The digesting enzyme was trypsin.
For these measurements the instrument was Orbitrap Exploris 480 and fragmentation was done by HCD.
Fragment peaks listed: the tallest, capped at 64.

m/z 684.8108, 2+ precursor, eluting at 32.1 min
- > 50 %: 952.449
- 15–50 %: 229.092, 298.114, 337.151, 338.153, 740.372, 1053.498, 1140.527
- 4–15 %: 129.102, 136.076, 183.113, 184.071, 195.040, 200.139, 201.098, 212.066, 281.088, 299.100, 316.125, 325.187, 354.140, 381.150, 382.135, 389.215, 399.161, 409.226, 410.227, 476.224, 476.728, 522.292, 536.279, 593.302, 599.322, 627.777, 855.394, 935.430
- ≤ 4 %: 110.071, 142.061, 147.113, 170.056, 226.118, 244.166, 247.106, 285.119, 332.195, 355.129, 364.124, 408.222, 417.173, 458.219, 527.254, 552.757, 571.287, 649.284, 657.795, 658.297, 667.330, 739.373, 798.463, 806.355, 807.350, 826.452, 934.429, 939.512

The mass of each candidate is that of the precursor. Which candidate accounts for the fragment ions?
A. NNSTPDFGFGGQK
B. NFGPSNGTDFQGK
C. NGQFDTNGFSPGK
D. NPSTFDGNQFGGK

Option A.

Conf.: very high, 99%
Peak assignments: y1-H2O 129.102, y1 147.113, a2 201.098, b2-NH3 212.066, b2 229.092, b3-H2O 298.114, b3-NH3 299.100, b3 316.125, y3 332.195, y4 389.215, b4-H2O 399.161, b4 417.173, y9 2+ 476.728, y10 2+ 527.254, y5 536.279, y6 593.302, y7 740.372, y8 855.394, y9-H2O 934.429, y9-NH3 935.430, y9 952.449, y10 1053.498, y11 1140.527